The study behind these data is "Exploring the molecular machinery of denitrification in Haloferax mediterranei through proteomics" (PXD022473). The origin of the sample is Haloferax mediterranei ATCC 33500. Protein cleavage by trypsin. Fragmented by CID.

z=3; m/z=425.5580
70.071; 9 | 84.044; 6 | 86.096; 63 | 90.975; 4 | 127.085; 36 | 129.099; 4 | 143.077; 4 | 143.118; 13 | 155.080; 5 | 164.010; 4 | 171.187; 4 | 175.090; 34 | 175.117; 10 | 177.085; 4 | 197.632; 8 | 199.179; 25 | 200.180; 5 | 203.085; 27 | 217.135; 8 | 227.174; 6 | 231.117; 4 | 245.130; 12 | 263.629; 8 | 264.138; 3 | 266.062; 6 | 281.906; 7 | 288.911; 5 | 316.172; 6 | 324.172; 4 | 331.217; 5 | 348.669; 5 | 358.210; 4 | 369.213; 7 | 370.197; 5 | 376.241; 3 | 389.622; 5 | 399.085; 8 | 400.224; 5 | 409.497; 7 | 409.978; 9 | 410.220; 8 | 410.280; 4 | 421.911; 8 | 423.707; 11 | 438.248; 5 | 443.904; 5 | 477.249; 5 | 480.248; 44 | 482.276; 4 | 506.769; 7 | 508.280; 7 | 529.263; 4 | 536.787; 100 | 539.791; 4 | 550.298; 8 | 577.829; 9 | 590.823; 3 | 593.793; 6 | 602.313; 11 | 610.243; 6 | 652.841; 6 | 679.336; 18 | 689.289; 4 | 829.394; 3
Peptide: AMILEAQ[Deamidated]GERR 90%
Molecular formula: C52H91N17O18S
Matched intensity: 55%
Backbone bonds with an ion: 6 of 10
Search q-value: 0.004
Taxon: Haloferax mediterranei
Stretches of unproven order: E5-E9
Fragment assignments: 175.12 y1; 331.22 y2; 423.71 y7++; 480.25 y8++; 536.79 y9++; 602.31 y10++; 203.09 b2; 316.17 b3; 829.39 y7-NH3; 593.79 y10-NH3++; 175.09 a2; 199.18 internal-IL-CO; 217.14 internal-MI-CO; 227.17 internal-IL; 245.13 internal-MI; 84.04 E-H2O immonium; 86.10 L/I immonium